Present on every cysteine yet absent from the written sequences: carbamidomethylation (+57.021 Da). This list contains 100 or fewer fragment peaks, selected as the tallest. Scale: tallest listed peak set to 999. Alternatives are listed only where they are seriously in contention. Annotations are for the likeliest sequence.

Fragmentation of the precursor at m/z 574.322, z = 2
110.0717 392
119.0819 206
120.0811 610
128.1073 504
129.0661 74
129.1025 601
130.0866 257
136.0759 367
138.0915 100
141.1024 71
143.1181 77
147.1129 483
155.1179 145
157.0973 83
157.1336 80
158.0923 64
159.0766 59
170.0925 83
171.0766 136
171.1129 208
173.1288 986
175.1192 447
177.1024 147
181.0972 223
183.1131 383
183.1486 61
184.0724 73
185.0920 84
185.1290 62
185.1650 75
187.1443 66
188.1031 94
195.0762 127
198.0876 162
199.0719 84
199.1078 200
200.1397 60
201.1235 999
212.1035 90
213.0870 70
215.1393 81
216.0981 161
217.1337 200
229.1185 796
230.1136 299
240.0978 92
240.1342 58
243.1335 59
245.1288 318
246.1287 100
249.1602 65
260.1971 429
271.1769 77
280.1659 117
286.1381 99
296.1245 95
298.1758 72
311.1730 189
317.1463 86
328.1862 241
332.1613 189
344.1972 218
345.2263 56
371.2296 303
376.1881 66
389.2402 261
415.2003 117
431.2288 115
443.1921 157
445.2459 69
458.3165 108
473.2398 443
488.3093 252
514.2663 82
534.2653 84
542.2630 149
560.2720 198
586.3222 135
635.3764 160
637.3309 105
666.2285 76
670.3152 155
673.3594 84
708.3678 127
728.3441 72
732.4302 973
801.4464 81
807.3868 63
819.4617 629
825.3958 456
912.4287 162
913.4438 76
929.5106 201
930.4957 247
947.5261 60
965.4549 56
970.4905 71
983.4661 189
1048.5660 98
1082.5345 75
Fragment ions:
| m/z | ion |
|---|---|
| 147.1129 | y1 +K |
| 260.1971 | y2 +L |
| 389.2402 | y3 +E |
| 488.3093 | y4 +V |
| 635.3764 | y5 +F |
| 732.4302 | y6 +P |
| 819.4617 | y7 +S |
| 947.5261 | y8 +Q |
| 1048.5660 | y9 +T |
| 201.1235 | b2 +VT |
| 129.1025 | y1-H2O |
| 130.0866 | y1-NH3 |
| 371.2296 | y3-H2O |
| 801.4464 | y7-H2O |
| 929.5106 | y8-H2O |
| 930.4957 | y8-NH3 |
| 183.1131 | b2-H2O |
| 311.1730 | b3-H2O |
| 173.1288 | a2 |
| 317.1463 | TQS internal |
| 332.1613 | SPF internal |
| 344.1972 | PFV internal |
| 376.1881 | FVE internal |
| 431.2288 | SPFV internal |
| 473.2398 | PFVE internal |
| 586.3222 | PFVEL internal |
| 120.0811 | Imm-F |
Peptide call: VTQSPFVELK (99%)
Chemical formula: C53H86N12O16
Share of listed intensity explained: 47%
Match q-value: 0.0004
Precursor neutral mass: 1146.629 Da
Residues the ladder does not order: none

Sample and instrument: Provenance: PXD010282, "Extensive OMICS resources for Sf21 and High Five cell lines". Organisms in this study: Spodoptera frugiperda and Trichoplusia ni. Conditions of this sample: strain: Sf21; material: cells; extract: tryptic peptides, high pH reversed-phase prefractionated; method: MaxQuant Andromeda peak list, HCD FTMS. The proteins underwent trypsin digestion. Fragment m/z values are singly charged equivalents where a charge could be assigned, and as recorded otherwise.